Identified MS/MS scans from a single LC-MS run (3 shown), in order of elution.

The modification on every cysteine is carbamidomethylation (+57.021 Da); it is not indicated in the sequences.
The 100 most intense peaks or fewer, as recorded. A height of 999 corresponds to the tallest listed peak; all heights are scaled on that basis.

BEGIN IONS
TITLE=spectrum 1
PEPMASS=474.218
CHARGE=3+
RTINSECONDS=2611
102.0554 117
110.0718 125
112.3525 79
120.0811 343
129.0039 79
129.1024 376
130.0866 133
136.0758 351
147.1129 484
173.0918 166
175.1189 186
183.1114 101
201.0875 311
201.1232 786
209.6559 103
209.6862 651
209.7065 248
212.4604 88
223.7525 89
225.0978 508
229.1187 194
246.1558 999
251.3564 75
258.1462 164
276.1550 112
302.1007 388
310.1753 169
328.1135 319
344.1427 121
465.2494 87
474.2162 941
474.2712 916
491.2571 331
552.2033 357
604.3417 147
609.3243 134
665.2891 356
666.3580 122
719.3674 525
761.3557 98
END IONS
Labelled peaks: 102.0554 = Imm-E, 110.0718 = Imm-H, 129.1024 = y1-H2O+, 130.0866 = y1-NH3+, 136.0758 = Imm-Y, 147.1129 = y1+, 225.0978 = b2+, 310.1753 = y2+, 328.1135 = internal PDD, 344.1427 = internal DDI, 474.2162 = parent+++, 552.2033 = b5+, 609.3243 = y5+, 665.2891 = b6+
Top hit: SHPDDIM[+15.9949]AEVYK
Certainty: firm, 99%
Mods: oxidation on M7

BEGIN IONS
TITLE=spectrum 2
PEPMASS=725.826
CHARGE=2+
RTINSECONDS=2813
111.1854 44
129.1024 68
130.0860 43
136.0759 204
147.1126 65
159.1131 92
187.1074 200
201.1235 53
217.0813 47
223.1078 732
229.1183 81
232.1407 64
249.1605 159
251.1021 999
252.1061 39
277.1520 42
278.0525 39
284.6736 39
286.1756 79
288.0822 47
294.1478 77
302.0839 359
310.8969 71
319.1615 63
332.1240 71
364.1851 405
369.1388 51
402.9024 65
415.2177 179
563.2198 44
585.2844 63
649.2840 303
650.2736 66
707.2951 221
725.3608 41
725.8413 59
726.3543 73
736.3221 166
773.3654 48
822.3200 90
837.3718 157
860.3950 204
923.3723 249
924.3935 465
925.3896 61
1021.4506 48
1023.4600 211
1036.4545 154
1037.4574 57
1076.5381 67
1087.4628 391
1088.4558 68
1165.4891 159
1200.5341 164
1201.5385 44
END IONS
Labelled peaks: 129.1024 = y1-H2O+, 130.0860 = y1-NH3+, 136.0759 = Imm-Y, 147.1126 = y1+, 223.1078 = a2+, 249.1605 = internal YL-CO, 251.1021 = b2+, 252.1061 = b2+ M+1, 277.1520 = internal YL, 294.1478 = y2+, 364.1851 = b3+, 585.2844 = y5-CH4SO+, 649.2840 = y5+, 736.3221 = y6+, 773.3654 = y7-CH4SO+, 837.3718 = y7+, 860.3950 = y8-CH4SO+, 924.3935 = y8+, 925.3896 = y8+ M+1, 1023.4600 = y9-CH4SO+, 1087.4628 = y9+, 1200.5341 = y10+, 1201.5385 = y10+ M+1
Top hit: SYLYSTSPEEM[+15.9949]K
Certainty: firm, 99%
Mods: oxidation on M11

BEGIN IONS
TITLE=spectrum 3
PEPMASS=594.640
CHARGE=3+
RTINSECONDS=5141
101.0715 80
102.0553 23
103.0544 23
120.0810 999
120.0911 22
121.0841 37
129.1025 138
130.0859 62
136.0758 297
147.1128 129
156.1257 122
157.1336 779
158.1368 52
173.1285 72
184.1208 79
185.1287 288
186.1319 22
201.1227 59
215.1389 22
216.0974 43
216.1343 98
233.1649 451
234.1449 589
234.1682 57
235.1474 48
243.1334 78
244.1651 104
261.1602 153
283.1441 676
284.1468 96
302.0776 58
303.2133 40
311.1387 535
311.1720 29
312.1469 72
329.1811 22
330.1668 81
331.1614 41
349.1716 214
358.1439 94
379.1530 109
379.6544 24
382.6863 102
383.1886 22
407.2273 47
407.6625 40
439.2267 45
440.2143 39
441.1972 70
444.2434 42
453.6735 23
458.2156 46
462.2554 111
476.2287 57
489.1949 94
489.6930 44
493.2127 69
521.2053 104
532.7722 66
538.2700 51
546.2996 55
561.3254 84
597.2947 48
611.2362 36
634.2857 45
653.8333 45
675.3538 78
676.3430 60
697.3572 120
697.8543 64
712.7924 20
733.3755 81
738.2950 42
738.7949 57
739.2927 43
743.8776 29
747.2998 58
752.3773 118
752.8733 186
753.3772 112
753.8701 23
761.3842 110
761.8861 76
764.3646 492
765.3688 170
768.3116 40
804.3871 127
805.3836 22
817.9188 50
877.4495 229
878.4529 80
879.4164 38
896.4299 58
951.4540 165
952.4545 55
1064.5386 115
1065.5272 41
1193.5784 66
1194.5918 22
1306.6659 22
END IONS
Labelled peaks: 101.0715 = Imm-Q, 102.0553 = Imm-E, 120.0810 = Imm-F, 121.0841 = Imm-F M+1, 129.1025 = y1-H2O+, 130.0859 = y1-NH3+, 147.1128 = y1+, 233.1649 = a2+, 234.1682 = a2+ M+1, 261.1602 = b2+, 303.2133 = y2+, 311.1720 = internal LQS-H2O, 329.1811 = internal LQS, 330.1668 = internal SLE, 476.2287 = y7++, 532.7722 = y8++, 546.2996 = y4+, 597.2947 = y9++, 653.8333 = y10++, 697.3572 = y11++, 697.8543 = y11++ M+1, 752.3773 = y12-H2O++, 752.8733 = y12-NH3++, 753.3772 = y12-NH3++ M+1, 761.3842 = y12++, 761.8861 = y12++ M+1, 804.3871 = y6+, 805.3836 = y6+ M+1, 817.9188 = y13++, 951.4540 = y7+, 952.4545 = y7+ M+1, 1064.5386 = y8+, 1193.5784 = y9+, 1194.5918 = y9+ M+1, 1306.6659 = y10+
Top hit: FLQSLELFEENERK
Certainty: firm, 99%
Mods: none

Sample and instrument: Taxonomy: Arabidopsis thaliana. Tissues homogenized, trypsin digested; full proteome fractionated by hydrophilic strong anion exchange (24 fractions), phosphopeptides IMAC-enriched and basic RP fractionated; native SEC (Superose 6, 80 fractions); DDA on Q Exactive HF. Sample conditions: strain: Columbia-0; genotype: wild type. Digestion of the proteins employed trypsin. Instrument: Q Exactive HF; fragmentation: HCD.